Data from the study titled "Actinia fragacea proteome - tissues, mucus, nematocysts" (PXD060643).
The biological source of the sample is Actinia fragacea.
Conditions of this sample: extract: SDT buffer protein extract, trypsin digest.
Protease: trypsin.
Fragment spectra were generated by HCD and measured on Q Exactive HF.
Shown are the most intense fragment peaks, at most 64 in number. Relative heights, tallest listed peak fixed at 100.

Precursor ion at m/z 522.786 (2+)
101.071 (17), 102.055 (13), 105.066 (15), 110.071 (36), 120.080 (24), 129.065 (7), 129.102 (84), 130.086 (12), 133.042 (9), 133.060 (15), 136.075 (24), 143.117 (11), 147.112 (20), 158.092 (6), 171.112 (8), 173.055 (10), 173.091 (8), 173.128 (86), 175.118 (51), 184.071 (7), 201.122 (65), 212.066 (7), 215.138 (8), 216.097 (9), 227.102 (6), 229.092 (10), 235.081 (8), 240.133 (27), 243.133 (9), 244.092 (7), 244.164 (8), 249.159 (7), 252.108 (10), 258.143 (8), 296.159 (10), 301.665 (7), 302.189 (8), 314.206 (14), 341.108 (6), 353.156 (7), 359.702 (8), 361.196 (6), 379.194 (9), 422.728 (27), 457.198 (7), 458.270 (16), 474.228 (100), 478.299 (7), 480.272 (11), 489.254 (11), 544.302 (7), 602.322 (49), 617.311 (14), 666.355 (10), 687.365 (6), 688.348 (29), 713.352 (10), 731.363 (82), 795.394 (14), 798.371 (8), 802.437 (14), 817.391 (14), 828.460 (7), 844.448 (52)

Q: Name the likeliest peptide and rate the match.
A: SLIEKPSDR
Match probability: 98%

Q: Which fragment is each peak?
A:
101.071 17 none
102.055 13 imm E
105.066 15 none
110.071 36 none
120.080 24 none
129.065 7 none
129.102 84 none
130.086 12 none
133.042 9 none
133.060 15 none
136.075 24 none
143.117 11 none
147.112 20 none
158.092 6 y1-NH3
171.112 8 none
173.055 10 none
173.091 8 none
173.128 86 a2
175.118 51 y1
184.071 7 none
201.122 65 b2
212.066 7 none
215.138 8 int(IE-CO)
216.097 9 none
227.102 6 none
229.092 10 none
235.081 8 none
240.133 27 int(EK-H2O)
243.133 9 int(IE)
244.092 7 none
244.164 8 none
249.159 7 none
252.108 10 none
258.143 8 int(EK)
296.159 10 none
301.665 7 y5++
302.189 8 none
314.206 14 b3
341.108 6 none
353.156 7 none
359.702 8 none
361.196 6 none
379.194 9 none
422.728 27 y7++
457.198 7 y4-NH3
458.270 16 none
474.228 100 y4
478.299 7 none
480.272 11 none
489.254 11 none
544.302 7 none
602.322 49 y5
617.311 14 none
666.355 10 none
687.365 6 none
688.348 29 none
713.352 10 y6-H2O
731.363 82 y6
795.394 14 none
798.371 8 none
802.437 14 none
817.391 14 none
828.460 7 none
844.448 52 y7

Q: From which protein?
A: Angiotensin-converting enzyme (LOC116302489, A0A6P8IMP8, Actinia tenebrosa), residues 348 to 356.

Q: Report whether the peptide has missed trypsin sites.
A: None were missed.

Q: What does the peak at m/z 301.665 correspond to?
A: The ion at m/z 301.665 is y5++, corresponding to the last 5 residues (KPSDR), charge 2+.

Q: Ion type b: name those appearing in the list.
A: b2 and b3.